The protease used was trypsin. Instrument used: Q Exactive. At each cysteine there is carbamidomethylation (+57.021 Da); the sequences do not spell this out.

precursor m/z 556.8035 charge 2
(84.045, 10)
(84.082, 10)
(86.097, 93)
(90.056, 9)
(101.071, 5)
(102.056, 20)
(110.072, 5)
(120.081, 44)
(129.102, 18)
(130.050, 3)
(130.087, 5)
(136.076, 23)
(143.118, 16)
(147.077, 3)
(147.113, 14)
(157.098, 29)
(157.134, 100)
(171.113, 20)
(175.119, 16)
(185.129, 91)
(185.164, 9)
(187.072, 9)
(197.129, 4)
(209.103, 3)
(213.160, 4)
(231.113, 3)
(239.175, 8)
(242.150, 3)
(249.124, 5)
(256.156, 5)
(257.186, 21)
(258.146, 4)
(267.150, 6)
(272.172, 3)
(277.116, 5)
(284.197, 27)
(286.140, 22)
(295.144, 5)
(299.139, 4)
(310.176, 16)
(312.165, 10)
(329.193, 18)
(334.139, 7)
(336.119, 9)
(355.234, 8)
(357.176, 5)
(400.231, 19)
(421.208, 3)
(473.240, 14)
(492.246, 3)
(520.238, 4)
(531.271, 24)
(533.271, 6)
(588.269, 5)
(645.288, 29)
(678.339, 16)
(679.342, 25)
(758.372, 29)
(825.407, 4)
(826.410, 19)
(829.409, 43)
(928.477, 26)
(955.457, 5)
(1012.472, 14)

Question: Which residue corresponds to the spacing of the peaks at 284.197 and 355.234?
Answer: A difference of 71.037 is observed; it matches alanine (A), residue mass 71.037.

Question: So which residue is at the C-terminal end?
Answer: Residue: lysine (K).

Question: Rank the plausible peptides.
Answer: ALVALGDYYK
Est. probability: 99%

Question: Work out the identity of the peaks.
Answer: 84.082 (Imm-K-NH3); 86.097 (Imm-L/I); 129.102 (y1-H2O); 130.087 (y1-NH3); 136.076 (Imm-Y); 143.118 (internal VA-CO); 147.113 (y1); 157.134 (a2); 171.113 (internal VA); 185.129 (b2); 185.164 (internal LV-CO); 213.160 (internal LV); 242.150 (internal ALG); 284.197 (b3); 310.176 (y2); 336.119 (internal GDY); 355.234 (b4); 357.176 (internal ALGD); 473.240 (y3); 588.269 (y4); 645.288 (y5); 758.372 (y6); 829.409 (y7); 928.477 (y8)
Likely co-fragmented peptide: VGEFFMAPGR, charge 2, m/z 555.77; its peaks: 157.098 (b2); 175.119 (y1); 286.140 (b3); 329.193 (y3); 400.231 (y4); 531.271 (y5); 678.339 (y6); 825.407 (y7)